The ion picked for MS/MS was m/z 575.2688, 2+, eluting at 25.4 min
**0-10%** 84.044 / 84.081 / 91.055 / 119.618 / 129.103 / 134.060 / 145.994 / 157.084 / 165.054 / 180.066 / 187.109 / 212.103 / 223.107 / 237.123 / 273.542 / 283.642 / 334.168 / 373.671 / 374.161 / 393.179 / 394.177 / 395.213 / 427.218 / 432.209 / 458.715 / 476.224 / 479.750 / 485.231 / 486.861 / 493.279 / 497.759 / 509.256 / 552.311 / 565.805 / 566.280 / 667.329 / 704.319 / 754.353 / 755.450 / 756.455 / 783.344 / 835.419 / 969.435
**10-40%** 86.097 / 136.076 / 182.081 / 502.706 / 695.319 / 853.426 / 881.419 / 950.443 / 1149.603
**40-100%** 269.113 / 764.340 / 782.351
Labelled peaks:
mz,ion
182.08,y1 +Y
269.11,y2 +S
395.21,b3 +RTH
509.26,b4 +N
566.28,b5 +G
283.64,b5++
695.32,b6 +E
782.35,b7 +S
881.42,b8 +V
764.34,b7-H2O
432.21,b8-H2O++
950.44,b9-H2O
667.33,a6
754.35,a7
853.43,a8
187.11,int SV
84.04,imm. E-H2O
136.08,imm. Y
Call: RTHNGESVSY
ID confidence: 99%
Precursor mass error: +1.7 ppm
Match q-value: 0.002

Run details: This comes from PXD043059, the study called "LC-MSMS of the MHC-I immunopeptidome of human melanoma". The sample is from Homo sapiens. Sample details: extract: MHC class I immunoprecipitated peptides. The spectra come from peptides that were not subjected to protease digestion. The instrument in this experiment was orbitrap.